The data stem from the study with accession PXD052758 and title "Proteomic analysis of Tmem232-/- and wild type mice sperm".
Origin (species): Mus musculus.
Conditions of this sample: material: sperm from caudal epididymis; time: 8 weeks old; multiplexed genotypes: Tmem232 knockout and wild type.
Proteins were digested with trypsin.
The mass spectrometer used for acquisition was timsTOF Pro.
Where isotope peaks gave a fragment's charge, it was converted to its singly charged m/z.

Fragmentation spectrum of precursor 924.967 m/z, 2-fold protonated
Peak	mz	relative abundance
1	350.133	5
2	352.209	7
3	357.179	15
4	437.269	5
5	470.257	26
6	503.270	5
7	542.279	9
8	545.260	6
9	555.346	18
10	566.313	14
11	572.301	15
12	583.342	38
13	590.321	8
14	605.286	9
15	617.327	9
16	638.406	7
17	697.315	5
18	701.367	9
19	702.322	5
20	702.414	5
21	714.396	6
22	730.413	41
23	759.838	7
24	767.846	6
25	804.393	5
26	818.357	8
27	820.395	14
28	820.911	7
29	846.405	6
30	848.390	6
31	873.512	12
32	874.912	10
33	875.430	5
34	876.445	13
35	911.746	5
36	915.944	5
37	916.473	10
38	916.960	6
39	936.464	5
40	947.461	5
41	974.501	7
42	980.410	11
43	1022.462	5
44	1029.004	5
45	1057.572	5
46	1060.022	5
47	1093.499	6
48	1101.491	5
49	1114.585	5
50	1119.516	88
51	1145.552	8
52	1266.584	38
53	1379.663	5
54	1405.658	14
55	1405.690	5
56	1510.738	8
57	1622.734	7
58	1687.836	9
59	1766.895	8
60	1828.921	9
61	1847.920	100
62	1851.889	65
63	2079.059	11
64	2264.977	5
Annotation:
mz,ion
820.395,y7
1022.462,y9 +SD
1119.516,y10 +P
1266.584,y11 +F
1379.663,y12 +I
1622.734,y14 +EN
470.257,b4
583.342,b5 +I
730.413,b6 +F
1101.491,y10-H2O
566.313,b5-NH3
555.346,a5
702.414,a6
915.944,prec-H2O^2+
Candidate peptides:
1. LLENIFPSDDTTNELK (90%)
PTMs: none
Chemical formula: C81H129N19O30
Calculated mass: 1847.9153 Da
Cleavages seen: 6 of 15
Order not fixed by the main ion series: E3-N4, S8-D9, D10-K16